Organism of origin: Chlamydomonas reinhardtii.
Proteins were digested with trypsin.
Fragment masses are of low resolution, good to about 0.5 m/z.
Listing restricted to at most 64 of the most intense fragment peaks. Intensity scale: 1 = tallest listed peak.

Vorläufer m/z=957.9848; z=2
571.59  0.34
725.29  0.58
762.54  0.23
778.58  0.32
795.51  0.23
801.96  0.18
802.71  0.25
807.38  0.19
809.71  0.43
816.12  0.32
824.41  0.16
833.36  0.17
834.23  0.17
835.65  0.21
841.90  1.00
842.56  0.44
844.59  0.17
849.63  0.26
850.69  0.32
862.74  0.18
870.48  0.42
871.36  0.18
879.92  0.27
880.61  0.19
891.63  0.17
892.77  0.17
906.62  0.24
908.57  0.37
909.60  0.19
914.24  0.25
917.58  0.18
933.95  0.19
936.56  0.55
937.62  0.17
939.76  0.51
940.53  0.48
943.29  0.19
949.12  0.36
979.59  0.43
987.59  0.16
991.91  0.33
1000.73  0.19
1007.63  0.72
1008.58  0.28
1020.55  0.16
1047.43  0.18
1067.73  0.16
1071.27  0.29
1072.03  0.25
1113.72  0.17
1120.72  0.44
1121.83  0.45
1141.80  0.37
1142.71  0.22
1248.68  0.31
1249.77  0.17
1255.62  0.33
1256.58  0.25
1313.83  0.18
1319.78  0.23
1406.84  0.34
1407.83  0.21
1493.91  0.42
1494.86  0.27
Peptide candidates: {"GVAGHSSAQLASSGFGGVLGR": 0.99}
Modifications: none; Elemental formula: C81H131N27O27; Precursor error: -8.2 ppm; Share of listed intensity explained: 38%; Bond coverage: 12 of 20; Protein: ATP-dependent RNA helicase (CHLRE_16g661900v5, A0A2K3CTK9); Position in protein: 1271-1291; Organism: Chlamydomonas reinhardtii; Order taken from the database: G1-A3, G14-L19, G20-R21
Ion assignments:
571.59  0.34 = ?
725.29  0.58 = ?
762.54  0.23 = y8+
778.58  0.32 = ?
795.51  0.23 = b9+
801.96  0.18 = ?
802.71  0.25 = ?
807.38  0.19 = ?
809.71  0.43 = ?
816.12  0.32 = y17++
824.41  0.16 = ?
833.36  0.17 = ?
834.23  0.17 = ?
835.65  0.21 = ?
841.90  1.00 = ?
842.56  0.44 = b19++
844.59  0.17 = y18++
849.63  0.26 = y9+
850.69  0.32 = ?
862.74  0.18 = ?
870.48  0.42 = ?
871.36  0.18 = ?
879.92  0.27 = ?
880.61  0.19 = ?
891.63  0.17 = ?
892.77  0.17 = ?
906.62  0.24 = ?
908.57  0.37 = b10+
909.60  0.19 = b10+ iso1
914.24  0.25 = ?
917.58  0.18 = ?
933.95  0.19 = ?
936.56  0.55 = y10+
937.62  0.17 = y10+ iso1
939.76  0.51 = ?
940.53  0.48 = ?
943.29  0.19 = ?
949.12  0.36 = precursor-H2O++
979.59  0.43 = b11+
987.59  0.16 = ?
991.91  0.33 = ?
1000.73  0.19 = ?
1007.63  0.72 = y11+
1008.58  0.28 = y11+ iso1
1020.55  0.16 = ?
1047.43  0.18 = ?
1067.73  0.16 = ?
1071.27  0.29 = ?
1072.03  0.25 = ?
1113.72  0.17 = ?
1120.72  0.44 = y12+
1121.83  0.45 = ?
1141.80  0.37 = ?
1142.71  0.22 = ?
1248.68  0.31 = y13+
1249.77  0.17 = y13+ iso1
1255.62  0.33 = ?
1256.58  0.25 = ?
1313.83  0.18 = ?
1319.78  0.23 = y14+
1406.84  0.34 = y15+
1407.83  0.21 = y15+ iso1
1493.91  0.42 = y16+
1494.86  0.27 = y16+ iso1